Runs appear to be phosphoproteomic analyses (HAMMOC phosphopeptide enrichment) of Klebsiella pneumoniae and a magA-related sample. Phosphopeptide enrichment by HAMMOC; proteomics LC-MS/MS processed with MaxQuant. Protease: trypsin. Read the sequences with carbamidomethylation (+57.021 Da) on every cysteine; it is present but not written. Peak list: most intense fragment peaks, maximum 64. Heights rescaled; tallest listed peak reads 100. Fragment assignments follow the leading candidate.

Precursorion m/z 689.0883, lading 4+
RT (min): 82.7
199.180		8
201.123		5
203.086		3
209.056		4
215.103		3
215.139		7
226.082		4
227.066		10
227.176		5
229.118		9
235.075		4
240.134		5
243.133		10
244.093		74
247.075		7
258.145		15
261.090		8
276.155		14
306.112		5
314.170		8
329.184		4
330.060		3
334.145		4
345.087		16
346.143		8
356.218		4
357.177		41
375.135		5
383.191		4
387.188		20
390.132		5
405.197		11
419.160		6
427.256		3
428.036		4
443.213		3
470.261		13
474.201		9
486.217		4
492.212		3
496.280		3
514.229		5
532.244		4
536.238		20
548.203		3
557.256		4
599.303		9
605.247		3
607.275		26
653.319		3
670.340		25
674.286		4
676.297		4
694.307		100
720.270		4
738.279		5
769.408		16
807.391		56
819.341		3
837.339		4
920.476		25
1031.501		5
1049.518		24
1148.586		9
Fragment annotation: 276.155 [y2 +EK] | 405.197 [y3 +E] | 536.238 [y4 +M] | 607.275 [y5 +A] | 694.307 [y6 +S] | 807.391 [y7 +I] | 920.476 [y8 +L] | 1049.518 [y9 +E] | 1148.586 [y10 +V] | 244.093 [b2 +DQ] | 357.177 [b3 +I] | 470.261 [b4 +I] | 599.303 [b5 +E] | 670.340 [b6 +A] | 769.408 [b7 +V] | 258.145 [y2-H2O] | 387.188 [y3-H2O] | 676.297 [y6-H2O] | 1031.501 [y9-H2O] | 226.082 [b2-H2O] | 227.066 [b2-NH3] | 653.319 [b6-NH3] | 329.184 [a3] | 199.180 [II-CO internal] | 201.123 [IS internal] | 203.086 [AM internal] | 215.103 [DV internal] | 215.139 [IE-CO internal] | 227.176 [II internal] | 229.118 [VE internal] | 235.075 [M[+15.9949]S internal] | 243.133 [IE internal] | 247.075 [MD internal] | 261.090 [ME internal] | 306.112 [SAM[+15.9949] internal] | 314.170 [IEA internal] | 334.145 [M[+15.9949]SV internal] | 346.143 [VMD internal] | 356.218 [IIE internal] | 390.132 [MEE internal] | 419.160 [SAME internal] | 427.256 [IIEA internal] | 443.213 [DVVE internal]
Proposed sequence: DQIIEAVSAM[+15.9949]SVMDVVELISAMEEK
Assignment confidence: likely, 65%
Could also be: DQIIEAVSAMSVM[+15.9949]DVVELISAMEEK [long shot, 35%]
Positional isomers that this scan does not fully resolve.
Measured neutral mass: 2752.324 Da